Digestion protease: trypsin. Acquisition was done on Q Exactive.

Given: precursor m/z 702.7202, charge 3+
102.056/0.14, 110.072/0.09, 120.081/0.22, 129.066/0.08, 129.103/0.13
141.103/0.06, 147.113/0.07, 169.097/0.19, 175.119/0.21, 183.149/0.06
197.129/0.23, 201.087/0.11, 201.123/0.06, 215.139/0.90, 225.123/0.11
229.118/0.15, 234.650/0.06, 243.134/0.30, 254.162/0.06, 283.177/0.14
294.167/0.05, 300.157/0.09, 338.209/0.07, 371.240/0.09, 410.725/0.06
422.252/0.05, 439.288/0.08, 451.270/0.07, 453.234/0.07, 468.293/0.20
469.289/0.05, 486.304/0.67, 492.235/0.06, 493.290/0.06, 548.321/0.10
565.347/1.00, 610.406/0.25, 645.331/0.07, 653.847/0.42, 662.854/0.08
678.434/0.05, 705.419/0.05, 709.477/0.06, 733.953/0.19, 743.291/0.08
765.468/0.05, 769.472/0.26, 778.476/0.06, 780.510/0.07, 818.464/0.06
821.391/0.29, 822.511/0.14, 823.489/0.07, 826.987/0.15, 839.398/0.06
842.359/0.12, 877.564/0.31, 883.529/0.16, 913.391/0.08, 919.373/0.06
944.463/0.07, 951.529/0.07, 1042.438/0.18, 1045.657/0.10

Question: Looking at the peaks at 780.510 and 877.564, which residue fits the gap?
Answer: Here the gap is 97.054, a match for proline (P) with its residue mass of 97.053.

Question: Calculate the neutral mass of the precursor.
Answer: A neutral mass of 2105.139 Da follows from (m/z − 1.00728) × 3.

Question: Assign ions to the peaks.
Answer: 147.113 = y1, 610.406 = y5, 709.477 = y6, 780.510 = y7, 877.564 = y8, 439.288 = y8++, 1045.657 = y10, 818.464 = y15++, 243.134 = b2, 129.103 = y1-H2O, 733.953 = y14-H3PO4++, 769.472 = y15-H3PO4++, 826.987 = y16-H3PO4++, 883.529 = y17-H3PO4++, 225.123 = b2-H2O, 338.209 = b3-H2O, 453.234 = b4-H2O, 102.056 = a1, 215.139 = a2, 300.157 = internal LDA

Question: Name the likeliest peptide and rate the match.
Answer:
  EILDAPVRS(ph)PAPAVPRPIK, 99%